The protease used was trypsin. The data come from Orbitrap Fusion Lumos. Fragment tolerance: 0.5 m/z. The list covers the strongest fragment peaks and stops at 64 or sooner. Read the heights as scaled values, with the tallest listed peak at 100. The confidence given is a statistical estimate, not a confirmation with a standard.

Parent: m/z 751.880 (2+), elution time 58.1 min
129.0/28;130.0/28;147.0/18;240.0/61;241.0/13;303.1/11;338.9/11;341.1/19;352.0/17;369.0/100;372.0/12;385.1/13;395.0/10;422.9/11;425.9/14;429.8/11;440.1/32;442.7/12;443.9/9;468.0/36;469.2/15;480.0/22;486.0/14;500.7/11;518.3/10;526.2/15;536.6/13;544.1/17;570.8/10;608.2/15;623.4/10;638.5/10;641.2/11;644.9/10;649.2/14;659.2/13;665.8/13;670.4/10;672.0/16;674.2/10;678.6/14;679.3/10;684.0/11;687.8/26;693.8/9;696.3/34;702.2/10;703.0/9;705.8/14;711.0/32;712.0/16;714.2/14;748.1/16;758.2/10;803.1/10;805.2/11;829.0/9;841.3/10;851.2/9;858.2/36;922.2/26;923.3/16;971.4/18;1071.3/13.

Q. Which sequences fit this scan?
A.
1) [-17.0265]-QQEVIADKQM[+15.9949]SVK (confident)

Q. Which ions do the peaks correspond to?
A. 129.0 y1-H2O; 147.0 y1; 240.0 b2; 341.1 a3; 352.0 b3-NH3; 369.0 b3; 440.1 a4; 468.0 b4; 469.2 b4 M+1; 480.0 y4; 518.3 y9++; 608.2 y5; 696.3 y12++; 851.2 y7

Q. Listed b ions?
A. b2, b3 and b4.

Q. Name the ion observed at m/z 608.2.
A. mz=608.2; ion=y5; description=the last 5 residues (QMSVK), charge 1+

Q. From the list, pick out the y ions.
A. y1, y4, y5, y7, y9 and y12.